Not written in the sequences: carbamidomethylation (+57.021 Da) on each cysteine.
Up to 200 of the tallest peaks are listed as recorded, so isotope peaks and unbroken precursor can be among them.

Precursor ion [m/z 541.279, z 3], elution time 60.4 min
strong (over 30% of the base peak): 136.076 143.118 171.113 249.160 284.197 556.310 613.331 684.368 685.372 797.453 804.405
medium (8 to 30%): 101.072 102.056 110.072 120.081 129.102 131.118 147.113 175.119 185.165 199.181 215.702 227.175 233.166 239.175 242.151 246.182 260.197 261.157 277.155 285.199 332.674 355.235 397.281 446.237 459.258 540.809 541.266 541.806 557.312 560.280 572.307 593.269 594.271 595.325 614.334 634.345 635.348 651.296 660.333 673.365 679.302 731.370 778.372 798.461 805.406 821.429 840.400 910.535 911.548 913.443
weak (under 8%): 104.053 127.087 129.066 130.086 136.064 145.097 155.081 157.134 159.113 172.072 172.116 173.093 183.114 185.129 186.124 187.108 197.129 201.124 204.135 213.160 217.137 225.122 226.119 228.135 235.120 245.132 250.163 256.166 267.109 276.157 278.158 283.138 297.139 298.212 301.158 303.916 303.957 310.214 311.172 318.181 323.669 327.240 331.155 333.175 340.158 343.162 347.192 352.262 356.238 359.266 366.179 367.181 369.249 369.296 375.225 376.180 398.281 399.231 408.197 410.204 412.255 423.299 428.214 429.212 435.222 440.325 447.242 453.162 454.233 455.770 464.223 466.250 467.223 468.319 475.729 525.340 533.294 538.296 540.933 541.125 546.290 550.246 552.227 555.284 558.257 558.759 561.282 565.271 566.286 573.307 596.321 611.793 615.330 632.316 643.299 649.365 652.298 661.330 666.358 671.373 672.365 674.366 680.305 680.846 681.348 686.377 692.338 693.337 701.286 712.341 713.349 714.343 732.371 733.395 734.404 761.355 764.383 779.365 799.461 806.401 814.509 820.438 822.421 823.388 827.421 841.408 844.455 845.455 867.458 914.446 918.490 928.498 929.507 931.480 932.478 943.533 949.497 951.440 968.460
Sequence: DGKYSQVLANGLDNK
Est. probability: 90%
Other contenders: none in contention
Mods: none
Molecular formula: C69H112N20O25
Bonds covered: 8 of 14
Stretches of unproven order: D1-Q6, G11-L12
Fragment matches:
ion	m/z
y1	147.113
y2	261.157
y3	376.180
y5	546.290
y6	660.333
y7	731.370
y8	844.455
b6	679.302
b6^2	340.158
b7	778.372
b8^2	446.237
y1-18	129.102
y1-17	130.086
y7-17	714.343
y8-17	827.421
b3-18	283.138
b6-18^2	331.155
b7-17	761.355
immonium Q	101.072
immonium Y	136.076
y6+i	661.330
b6+i	680.305
y7+i	732.371
y8+i	845.455
Likely also present: TKENVVQSVTSVAEK (3+), giving y2 276.157, y3 347.192, y5 533.294, b5 572.307, y6 634.345, b6 671.373, y8 820.438

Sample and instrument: Organism of origin: Mus musculus. Conditions of this sample: genotype: wild type; health: healthy. Digested with trypsin. Acquired on Q Exactive HF-X with HCD.